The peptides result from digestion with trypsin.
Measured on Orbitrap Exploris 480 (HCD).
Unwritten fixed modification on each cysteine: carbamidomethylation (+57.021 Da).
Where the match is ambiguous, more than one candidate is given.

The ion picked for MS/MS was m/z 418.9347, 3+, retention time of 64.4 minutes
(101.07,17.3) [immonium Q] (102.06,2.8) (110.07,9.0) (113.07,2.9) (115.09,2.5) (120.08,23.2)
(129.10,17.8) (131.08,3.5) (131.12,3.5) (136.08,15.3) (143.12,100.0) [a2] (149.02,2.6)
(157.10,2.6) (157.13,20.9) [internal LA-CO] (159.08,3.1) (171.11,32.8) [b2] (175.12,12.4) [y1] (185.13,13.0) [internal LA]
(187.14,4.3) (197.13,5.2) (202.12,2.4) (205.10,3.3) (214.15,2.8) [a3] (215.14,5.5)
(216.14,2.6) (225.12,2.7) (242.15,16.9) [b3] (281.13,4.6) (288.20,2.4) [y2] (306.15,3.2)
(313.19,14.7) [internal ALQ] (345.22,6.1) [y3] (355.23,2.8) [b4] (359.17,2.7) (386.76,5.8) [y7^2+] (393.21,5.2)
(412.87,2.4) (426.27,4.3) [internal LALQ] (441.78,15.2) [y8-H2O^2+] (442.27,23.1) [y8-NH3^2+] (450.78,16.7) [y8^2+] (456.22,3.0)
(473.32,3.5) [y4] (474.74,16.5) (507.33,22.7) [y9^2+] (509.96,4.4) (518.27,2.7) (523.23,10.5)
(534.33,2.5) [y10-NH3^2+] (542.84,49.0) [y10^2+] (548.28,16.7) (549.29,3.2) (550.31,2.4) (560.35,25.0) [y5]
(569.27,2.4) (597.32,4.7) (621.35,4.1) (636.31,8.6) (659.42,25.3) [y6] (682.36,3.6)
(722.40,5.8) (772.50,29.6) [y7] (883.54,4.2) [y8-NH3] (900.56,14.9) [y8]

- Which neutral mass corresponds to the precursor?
  The calculation (m/z − 1.00728) × 3 returns 1253.782 Da.

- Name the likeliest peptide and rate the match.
  GLALQLVSKGIR (prob. 0.99)

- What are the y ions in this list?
  y1, y2, y3, y4, y5, y6, y7, y8, y9 and y10.

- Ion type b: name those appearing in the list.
  b2, b3 and b4.